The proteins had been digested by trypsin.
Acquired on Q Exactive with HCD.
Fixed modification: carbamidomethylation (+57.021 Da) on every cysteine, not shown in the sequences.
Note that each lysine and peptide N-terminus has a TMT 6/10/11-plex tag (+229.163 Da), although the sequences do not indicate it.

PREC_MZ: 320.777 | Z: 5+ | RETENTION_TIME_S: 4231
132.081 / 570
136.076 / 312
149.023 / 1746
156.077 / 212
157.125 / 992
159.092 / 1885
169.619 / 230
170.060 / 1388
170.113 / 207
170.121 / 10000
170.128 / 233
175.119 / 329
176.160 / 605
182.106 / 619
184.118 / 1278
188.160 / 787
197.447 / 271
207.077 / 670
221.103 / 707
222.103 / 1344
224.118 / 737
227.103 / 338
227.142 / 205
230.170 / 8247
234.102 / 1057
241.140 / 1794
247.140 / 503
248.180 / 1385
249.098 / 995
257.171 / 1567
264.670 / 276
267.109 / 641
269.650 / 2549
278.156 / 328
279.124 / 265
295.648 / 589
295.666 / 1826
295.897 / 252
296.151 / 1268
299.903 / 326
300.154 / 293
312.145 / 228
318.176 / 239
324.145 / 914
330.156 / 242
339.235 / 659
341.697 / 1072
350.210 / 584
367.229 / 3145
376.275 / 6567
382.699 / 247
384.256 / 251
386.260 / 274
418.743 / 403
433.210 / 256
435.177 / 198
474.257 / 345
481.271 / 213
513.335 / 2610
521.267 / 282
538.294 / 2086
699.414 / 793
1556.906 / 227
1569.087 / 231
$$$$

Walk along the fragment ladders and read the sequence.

Precursor (5+) at m/z 320.777: neutral mass 1598.849 Da.

y ladder from the C-terminus, baseline water + proton = 19.018:
y1 376.275: +357.257 = K(+229.16)
y2 513.335: +137.060 = H
y3 699.414: +186.079 = W
Whole peptide (MH+) minus the last y ion: 900.44 = residues left unassigned

The b ions, taken from the N-terminus, build up from a proton (1.007):
b1 367.229: +366.222 = H with the terminal +229.16
b2 481.271: +114.042 = N
b3 538.294: +57.023 = G

From b 538.294, y 699.414 and the neutral mass: 363.16 = residues left unassigned

Result: HNG[gap 363.16]WHK, incomplete where a mass is shown.

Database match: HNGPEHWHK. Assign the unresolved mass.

363.16: PEH, 363.154 by calculation
Its calculated mass is 1598.847 Da, and the precursor gives 1598.849.

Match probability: 99%
Fragment annotation: 230.170: intact tag, 376.275: y(1), 367.229: b(1), 513.335: y(2), 269.650: b(3)^2+, 538.294: b(3), 159.092: immonium W, 241.140: b(2)^2+, 257.171: y(2)^2+, 184.118: b(1)^2+, 341.697: y(3)-NH3^2+, 699.414: y(3), 339.235: a(1), 350.210: y(3)^2+, 418.743: y(4)^2+, 474.257: y(5)-H2O^2+, 521.267: b(3)-NH3, 382.699: b(5)^2+, 318.176: b(4)^2+, 481.271: b(2)